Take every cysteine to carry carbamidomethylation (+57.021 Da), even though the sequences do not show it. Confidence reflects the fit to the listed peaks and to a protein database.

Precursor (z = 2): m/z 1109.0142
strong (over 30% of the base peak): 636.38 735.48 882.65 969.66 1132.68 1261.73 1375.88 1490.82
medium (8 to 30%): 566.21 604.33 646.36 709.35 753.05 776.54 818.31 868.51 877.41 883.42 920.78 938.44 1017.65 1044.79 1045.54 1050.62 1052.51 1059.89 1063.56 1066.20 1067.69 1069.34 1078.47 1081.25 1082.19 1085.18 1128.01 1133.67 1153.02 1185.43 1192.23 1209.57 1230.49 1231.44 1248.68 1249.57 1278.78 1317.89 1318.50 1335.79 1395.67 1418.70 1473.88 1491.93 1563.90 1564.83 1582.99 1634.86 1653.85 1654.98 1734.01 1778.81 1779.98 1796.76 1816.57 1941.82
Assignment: LYTWYDNEYSFVSQFVR, 99%
Formula: C106H141N23O30 | Calculated monoisotopic mass: 2216.0215 Da | Precursor mass error: -3.4 ppm | Matched intensity: 53% | Bond coverage: 12 of 16 | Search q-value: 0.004 | From protein: Glyceraldehyde-3-phosphate dehydrogenase (gap, Q602B4) | Location: 312-328 | Species: Mesomycoplasma hyopneumoniae | Neutral mass: 2216.014 Da | Residues whose order the peaks leave open: Y2-T3, S13-Q14, F15-R17
Peak identities:
636.38	y5
735.48	y6
882.65	y7
969.66	y8
1132.68	y9
1261.73	y10
1375.88	y11
1490.82	y12
1653.85	y13
920.78	y14^2
1052.51	y16^2
1248.68	b9
1335.79	b10
1796.76	b14
709.35	b5-18
938.44	b7-18
1564.83	b12-17
1778.81	b14-18
1133.67	y9 isotope
1249.57	b9 isotope
1491.93	y12 isotope
1654.98	y13 isotope

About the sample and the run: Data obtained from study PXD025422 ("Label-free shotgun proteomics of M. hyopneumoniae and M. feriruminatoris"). The study covers Mesomycoplasma hyopneumoniae 232 and Mycoplasma feriruminatoris. Recorded for this sample: strain: 232; material: cells; medium: Hayflick medium without glucose with 0.5% sodium pyruvate; time: 48 h growth. Digestion protease: trypsin. Measured on LTQ Orbitrap Velos (CID). MS2 resolution: low (0.5 m/z tolerance).